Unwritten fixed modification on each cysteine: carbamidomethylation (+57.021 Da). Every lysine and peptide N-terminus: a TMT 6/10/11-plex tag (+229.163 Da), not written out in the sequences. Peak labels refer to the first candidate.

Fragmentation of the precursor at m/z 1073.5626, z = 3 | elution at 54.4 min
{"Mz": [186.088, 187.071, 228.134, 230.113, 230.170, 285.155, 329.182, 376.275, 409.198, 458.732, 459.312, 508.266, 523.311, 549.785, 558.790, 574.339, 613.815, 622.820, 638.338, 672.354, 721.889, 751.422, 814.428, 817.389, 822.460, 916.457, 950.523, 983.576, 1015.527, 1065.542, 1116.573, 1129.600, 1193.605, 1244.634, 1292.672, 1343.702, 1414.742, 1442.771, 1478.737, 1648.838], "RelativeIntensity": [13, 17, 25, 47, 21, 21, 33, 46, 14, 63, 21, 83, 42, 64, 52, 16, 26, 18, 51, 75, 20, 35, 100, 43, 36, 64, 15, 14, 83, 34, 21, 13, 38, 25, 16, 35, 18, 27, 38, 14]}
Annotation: 376.275 -> y_1, 523.311 -> y_2, 638.338 -> y_3, 751.422 -> y_4, 822.460 -> y_5, 950.523 -> y_6, 1065.542 -> y_7, 1193.605 -> y_8, 1292.672 -> y_9, 1478.737 -> y_11, 1648.838 -> y_13, 817.389 -> b_6, 916.457 -> b_7, 1015.527 -> b_8, 1116.573 -> b_9, 1244.634 -> b_10, 1343.702 -> b_11, 1442.771 -> b_12, 459.312 -> y_2-CH4SO, 574.339 -> y_3-CH4SO, 1129.600 -> y_8-CH4SO, 1414.742 -> y_11-CH4SO, 186.088 -> int. QG, 187.071 -> int. EG, 228.134 -> int. QV, 230.113 -> int. TQ, 285.155 -> int. VQG, 329.182 -> int. VTQ, 230.170 -> cleaved tag
Possible sequences:
#1 AQEGSDVVTQVVQGIGEVQDQALDM[+15.9949]K (confidence 99%)
Modifications: oxidation on M25
Molecular formula: C130[13C]8H230N34[15N]2O49S
Calculated mass: 3217.6542 Da
Mass error: +3.6 ppm
Share of listed intensity explained: 63%
Backbone bonds with an ion: 18 of 25
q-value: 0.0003
Precursor neutral mass: 3217.666 Da
Order not fixed by the main ion series: A1-D6, G14-I15, G16-E17

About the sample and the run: Sample origin: Oceanidesulfovibrio marinus. Experimental condition: run type: fraction series; strain: CS1; material: cells. Protease: trypsin. Data were collected with HCD fragmentation on Q Exactive Plus.